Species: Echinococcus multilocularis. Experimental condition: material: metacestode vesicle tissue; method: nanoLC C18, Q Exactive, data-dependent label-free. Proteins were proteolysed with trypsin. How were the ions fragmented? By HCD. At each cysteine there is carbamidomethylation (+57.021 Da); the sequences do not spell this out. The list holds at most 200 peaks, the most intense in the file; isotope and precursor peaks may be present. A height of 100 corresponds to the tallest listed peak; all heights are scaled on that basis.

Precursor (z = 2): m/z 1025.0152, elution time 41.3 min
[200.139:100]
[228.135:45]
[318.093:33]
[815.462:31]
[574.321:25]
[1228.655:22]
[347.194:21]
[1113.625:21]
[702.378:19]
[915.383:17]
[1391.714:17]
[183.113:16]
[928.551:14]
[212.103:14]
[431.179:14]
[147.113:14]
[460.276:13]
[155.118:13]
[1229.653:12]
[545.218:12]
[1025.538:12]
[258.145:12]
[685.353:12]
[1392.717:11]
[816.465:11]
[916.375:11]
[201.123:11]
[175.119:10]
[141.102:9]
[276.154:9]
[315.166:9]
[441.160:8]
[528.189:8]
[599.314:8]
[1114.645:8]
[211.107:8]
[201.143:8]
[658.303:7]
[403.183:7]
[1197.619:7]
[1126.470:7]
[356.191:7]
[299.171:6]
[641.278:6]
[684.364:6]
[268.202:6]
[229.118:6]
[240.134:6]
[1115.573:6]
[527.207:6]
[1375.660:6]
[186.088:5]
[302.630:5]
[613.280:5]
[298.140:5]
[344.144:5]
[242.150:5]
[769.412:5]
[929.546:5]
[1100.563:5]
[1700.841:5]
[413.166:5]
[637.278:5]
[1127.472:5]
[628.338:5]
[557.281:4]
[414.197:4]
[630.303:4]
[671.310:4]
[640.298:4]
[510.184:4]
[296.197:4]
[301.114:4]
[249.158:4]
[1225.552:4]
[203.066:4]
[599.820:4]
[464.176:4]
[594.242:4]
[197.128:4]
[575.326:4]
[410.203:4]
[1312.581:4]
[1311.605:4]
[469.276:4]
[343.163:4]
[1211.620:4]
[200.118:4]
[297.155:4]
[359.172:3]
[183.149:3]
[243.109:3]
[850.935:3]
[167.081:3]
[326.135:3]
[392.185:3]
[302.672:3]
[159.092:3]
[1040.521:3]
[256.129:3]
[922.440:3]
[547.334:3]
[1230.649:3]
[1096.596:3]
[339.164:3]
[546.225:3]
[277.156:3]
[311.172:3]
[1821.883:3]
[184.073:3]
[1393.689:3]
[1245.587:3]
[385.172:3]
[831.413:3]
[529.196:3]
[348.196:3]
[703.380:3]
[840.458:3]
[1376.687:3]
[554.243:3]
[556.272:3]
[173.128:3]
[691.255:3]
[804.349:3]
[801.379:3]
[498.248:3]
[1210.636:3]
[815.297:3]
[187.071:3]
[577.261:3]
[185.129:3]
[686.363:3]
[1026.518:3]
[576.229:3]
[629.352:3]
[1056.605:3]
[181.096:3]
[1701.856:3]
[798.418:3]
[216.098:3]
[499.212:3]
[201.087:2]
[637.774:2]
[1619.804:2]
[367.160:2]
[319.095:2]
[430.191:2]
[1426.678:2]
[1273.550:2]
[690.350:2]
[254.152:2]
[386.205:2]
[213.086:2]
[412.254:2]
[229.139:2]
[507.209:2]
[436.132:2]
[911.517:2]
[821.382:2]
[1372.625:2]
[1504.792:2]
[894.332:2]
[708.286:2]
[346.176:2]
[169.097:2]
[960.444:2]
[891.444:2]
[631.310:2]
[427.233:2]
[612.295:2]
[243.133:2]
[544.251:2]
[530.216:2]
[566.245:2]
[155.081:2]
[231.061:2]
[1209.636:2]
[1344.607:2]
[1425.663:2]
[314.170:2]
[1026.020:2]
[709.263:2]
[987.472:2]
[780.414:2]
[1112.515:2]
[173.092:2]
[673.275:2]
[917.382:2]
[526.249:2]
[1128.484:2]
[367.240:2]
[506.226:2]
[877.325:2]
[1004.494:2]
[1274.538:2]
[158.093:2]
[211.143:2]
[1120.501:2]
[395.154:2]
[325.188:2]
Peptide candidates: {"NISDDLYDGQILQNLAEK": "99%"}
Mods: none
Chemical formula: C88H141N23O33
Calculated mass: 2048.0062 Da
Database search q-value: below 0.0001
Source protein: Beta parvin (EmuJ_000805600, A0A068YDT9)
Species: Echinococcus multilocularis
Neutral mass: 2048.016 Da
Residues whose order the peaks leave open: N1-I2
Ion assignments:
147.113  y(1)
276.154  y(2)
347.194  y(3)
460.276  y(4)
574.321  y(5)
702.378  y(6)
815.462  y(7)
928.551  y(8)
1056.605  y(9)
1113.625  y(10)
1228.655  y(11)
1391.714  y(12)
1504.792  y(13)
1821.883  y(16)
228.135  b(2)
315.166  b(3)
430.191  b(4)
545.218  b(5)
658.303  b(6)
258.145  y(2)-18
684.364  y(6)-18
685.353  y(6)-17
911.517  y(8)-17
1096.596  y(10)-17
1210.636  y(11)-18
1211.620  y(11)-17
211.107  b(2)-17
297.155  b(3)-18
298.140  b(3)-17
413.166  b(4)-17
527.207  b(5)-18
528.189  b(5)-17
640.298  b(6)-18
641.278  b(6)-17
804.349  b(7)-17
200.139  a(2)
158.093  int(GQ-28)
173.092  int(AE-28)
173.128  int(IS-28)
183.113  int(IS-18)
185.129  int(LA)
186.088  int(GQ)
201.087  int(AE)
201.123  int(IS)
203.066  int(SD)
229.118  int(DL)
231.061  int(DD)
242.150  int(QI)
243.109  int(QN)
249.158  int(LY-28)
277.156  int(LY)
299.171  int(GQI)
301.114  int(DGQ)
314.170  int(LAE)
318.093  int(SDD)
344.144  int(DDL)
356.191  int(LQN)
412.254  int(GQIL)
414.197  int(DGQI)
427.233  int(QNLA)
431.179  int(ISDD)
464.176  int(YDGQ)
469.276  int(ILQN)
507.209  int(DDLY)
201.143  a(2) iso1
229.139  b(2) iso1
319.095  int(SDD) iso1
348.196  y(3) iso1
529.196  b(5)-17 iso1
546.225  b(5) iso1
575.326  y(5) iso1
703.380  y(6) iso1
816.465  y(7) iso1
929.546  y(8) iso1
1229.653  y(11) iso1
1230.649  y(11) iso2
1392.717  y(12) iso1